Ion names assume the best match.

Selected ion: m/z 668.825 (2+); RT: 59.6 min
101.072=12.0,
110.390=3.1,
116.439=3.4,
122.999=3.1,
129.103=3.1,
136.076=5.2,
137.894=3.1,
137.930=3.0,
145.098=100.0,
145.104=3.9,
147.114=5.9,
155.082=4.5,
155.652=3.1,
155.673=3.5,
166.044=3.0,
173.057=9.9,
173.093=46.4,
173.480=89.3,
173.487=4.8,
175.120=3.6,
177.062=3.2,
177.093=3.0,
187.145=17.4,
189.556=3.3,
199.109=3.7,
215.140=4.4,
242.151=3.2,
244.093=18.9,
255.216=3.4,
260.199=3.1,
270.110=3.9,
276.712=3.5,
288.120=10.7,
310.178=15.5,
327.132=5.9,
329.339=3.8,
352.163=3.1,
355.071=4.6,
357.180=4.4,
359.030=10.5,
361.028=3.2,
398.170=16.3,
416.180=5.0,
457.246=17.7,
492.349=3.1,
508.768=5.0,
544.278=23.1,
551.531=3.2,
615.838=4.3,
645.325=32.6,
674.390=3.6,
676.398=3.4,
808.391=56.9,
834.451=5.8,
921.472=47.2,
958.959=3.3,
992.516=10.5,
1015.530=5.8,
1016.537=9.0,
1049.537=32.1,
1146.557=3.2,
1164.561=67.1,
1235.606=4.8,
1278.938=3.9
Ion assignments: 129.103 [y1-H2O]; 136.076 [imm Y]; 145.098 [a2]; 147.114 [y1]; 155.082 [b2-H2O]; 173.057 [int DG]; 173.093 [b2]; 242.151 [int GAL]; 244.093 [int ADG]; 270.110 [b3-H2O]; 288.120 [b3]; 310.178 [y2]; 327.132 [b4-H2O]; 357.180 [int DGAL]; 398.170 [b5-H2O]; 416.180 [b5]; 457.246 [y3]; 544.278 [y4]; 645.325 [y5]; 808.391 [y6]; 921.472 [y7]; 992.516 [y8]; 1049.537 [y9]; 1146.557 [y10-H2O]; 1164.561 [y10]; 1235.606 [y11]
Leading candidate: TADGALYTSFYK
Confidence: firm
Chemical formula: C62H89N13O20 | Theoretical neutral mass: 1335.6347 Da | Share of listed intensity explained: 68% | Bond coverage: 11 of 11 | From protein: Glutamate-1-semialdehyde 2,1-aminomutase (hemL, Q725I1) | Position in protein: 372-383 | Protein's organism: Nitratidesulfovibrio vulgaris | Measured neutral mass: 1335.635 Da

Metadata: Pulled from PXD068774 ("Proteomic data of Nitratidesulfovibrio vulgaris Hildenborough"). The biological material was derived from Nitratidesulfovibrio vulgaris str. Hildenborough. Recorded for this sample: strain: Hildenborough DSM 644; material: whole cell pellet; treatment: no sulfamethoxazole; dose: 0 µM; medium: hydrogen, acetate, sulfate; time: day 31, late stationary phase; extract: tryptic digest of crude extract. Cleaved with trypsin. Spectra were recorded on Orbitrap Fusion using HCD fragmentation.